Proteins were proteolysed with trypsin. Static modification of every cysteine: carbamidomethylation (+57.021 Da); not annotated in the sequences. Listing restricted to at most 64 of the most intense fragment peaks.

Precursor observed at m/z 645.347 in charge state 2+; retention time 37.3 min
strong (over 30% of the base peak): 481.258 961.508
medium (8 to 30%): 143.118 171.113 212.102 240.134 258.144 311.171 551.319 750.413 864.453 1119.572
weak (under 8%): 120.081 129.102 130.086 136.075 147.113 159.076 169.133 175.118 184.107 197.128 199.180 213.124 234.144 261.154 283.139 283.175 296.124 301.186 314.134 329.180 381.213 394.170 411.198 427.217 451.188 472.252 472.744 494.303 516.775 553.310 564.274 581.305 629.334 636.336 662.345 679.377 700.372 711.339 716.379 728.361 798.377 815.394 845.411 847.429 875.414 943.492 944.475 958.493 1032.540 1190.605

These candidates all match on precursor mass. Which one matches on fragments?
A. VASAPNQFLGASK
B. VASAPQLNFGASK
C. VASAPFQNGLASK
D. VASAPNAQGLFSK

Option: D; peptide: VASAPNAQGLFSK. b and y ion matches: 14 for A, 12 for B, 13 for C and 17 for D.

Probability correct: 99%
Labelled peaks:
147.113	y1
234.144	y2
381.213	y3
494.303	y4
551.319	y5
679.377	y6
750.413	y7
864.453	y8
961.508	y9
481.258	y9²⁺
1032.540	y10
516.775	y10²⁺
1119.572	y11
1190.605	y12
171.113	b2
258.144	b3
329.180	b4
129.102	y1-H2O
130.086	y1-NH3
662.345	y6-NH3
847.429	y8-NH3
943.492	y9-H2O
944.475	y9-NH3
472.252	y9-H2O²⁺
472.744	y9-NH3²⁺
240.134	b3-H2O
311.171	b4-H2O
143.118	a2
301.186	a4
636.336	p-H2O²⁺
159.076	int AS
184.107	int PN-CO
212.102	int PN
283.139	int APN
411.198	int PNAQ
581.305	int PNAQGL
120.081	F immonium